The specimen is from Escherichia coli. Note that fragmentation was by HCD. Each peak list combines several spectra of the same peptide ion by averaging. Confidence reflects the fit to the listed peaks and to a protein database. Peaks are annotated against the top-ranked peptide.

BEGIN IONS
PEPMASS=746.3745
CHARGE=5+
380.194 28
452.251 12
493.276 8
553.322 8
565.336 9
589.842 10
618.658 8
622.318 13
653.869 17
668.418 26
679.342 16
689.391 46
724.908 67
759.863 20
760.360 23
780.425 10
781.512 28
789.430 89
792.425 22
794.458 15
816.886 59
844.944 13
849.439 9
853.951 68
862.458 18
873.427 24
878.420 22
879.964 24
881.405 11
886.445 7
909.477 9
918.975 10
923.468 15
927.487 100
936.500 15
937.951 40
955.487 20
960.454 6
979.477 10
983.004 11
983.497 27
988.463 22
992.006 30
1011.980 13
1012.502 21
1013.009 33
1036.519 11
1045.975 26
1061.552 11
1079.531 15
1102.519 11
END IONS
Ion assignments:
m/z 553.322: y4
m/z 794.458: y6 +QL
m/z 589.842: y9^2+ +IRD
m/z 653.869: y10^2+ +Q
m/z 689.391: y11^2+ +A
m/z 724.908: y12^2+ +A
m/z 789.430: y13^2+ +E
m/z 853.951: y14^2+ +E
m/z 927.487: y15^2+ +F
m/z 618.658: y15^3+
m/z 992.006: y16^2+ +E
m/z 849.439: y21^3+
m/z 979.477: y24^3+ +MMQ
m/z 380.194: b3 +IHE
m/z 493.276: b4 +L
m/z 622.318: b5 +E
m/z 679.342: b6 +G
m/z 792.425: b7 +L
m/z 923.468: b8 +M
m/z 759.863: b13^2+
m/z 816.886: b14^2+ +N
m/z 873.427: b15^2+ +L
m/z 937.951: b16^2+ +E
m/z 780.425: y13-18^2+
m/z 844.944: y14-18^2+
m/z 918.975: y15-17^2+
m/z 983.004: y16-18^2+
m/z 983.497: y16-17^2+
m/z 760.360: b13^2+ 13C
Suggested sequence: IHELEGLMMQHAQNLEFEEAAQIRDQLHQLR
Estimated confidence: 99%
Other contenders: none close
PTMs: none; Matched intensity: 69%; Backbone bonds with an ion: 19 of 30; Protein match: UvrABC system protein B (uvrB, P0A8F8); Location: 636-666; Residues the ladder does not order: I1-E3, M9-Q10, H11-Q13, I23-D25, Q26-L27, H28-R31